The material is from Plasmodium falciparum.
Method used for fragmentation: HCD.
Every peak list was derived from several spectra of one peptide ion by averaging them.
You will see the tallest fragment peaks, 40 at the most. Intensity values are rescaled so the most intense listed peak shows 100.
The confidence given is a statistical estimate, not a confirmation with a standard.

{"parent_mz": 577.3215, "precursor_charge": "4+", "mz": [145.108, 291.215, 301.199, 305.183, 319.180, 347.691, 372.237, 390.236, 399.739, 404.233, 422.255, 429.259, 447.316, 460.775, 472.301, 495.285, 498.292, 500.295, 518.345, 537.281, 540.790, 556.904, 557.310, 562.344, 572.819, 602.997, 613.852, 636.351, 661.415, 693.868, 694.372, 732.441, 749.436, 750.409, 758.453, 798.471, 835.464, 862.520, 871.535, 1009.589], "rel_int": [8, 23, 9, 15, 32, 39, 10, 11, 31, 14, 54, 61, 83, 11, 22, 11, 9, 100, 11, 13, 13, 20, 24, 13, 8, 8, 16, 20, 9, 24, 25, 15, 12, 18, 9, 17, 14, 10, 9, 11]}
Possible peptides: {"(+144.10)-GVAGAHGLLC(+57.02)LLSDHVDK(+144.10)R": 0.99}
Modifications: an iTRAQ 4-plex tag on the N-terminus, carbamidomethylation on C10 and an iTRAQ 4-plex tag on K18; Calculated mass: 2305.2569 Da; Matched intensity: 71%; Bonds covered: 14 of 18; Residues whose order the peaks leave open: G1-V2, L12-D14, K18-R19
Assigned peaks: 447.316 = y_2 | 562.344 = y_3 | 661.415 = y_4 | 798.471 = y_5 | 399.739 = y_5²⁺ | 557.310 = y_8²⁺ | 613.852 = y_9²⁺ | 693.868 = y_10²⁺ | 750.409 = y_11²⁺ | 835.464 = y_13²⁺ | 602.997 = y_14³⁺ | 301.199 = b_2 | 372.237 = b_3 | 429.259 = b_4 | 500.295 = b_5 | 319.180 = b_6²⁺ | 694.372 = b_7 | 347.691 = b_7²⁺ | 404.233 = b_8²⁺ | 460.775 = b_9²⁺ | 540.790 = b_10²⁺ | 472.301 = a_5 | 572.819 = precursor-H2O⁴⁺ | 145.108 = intact tag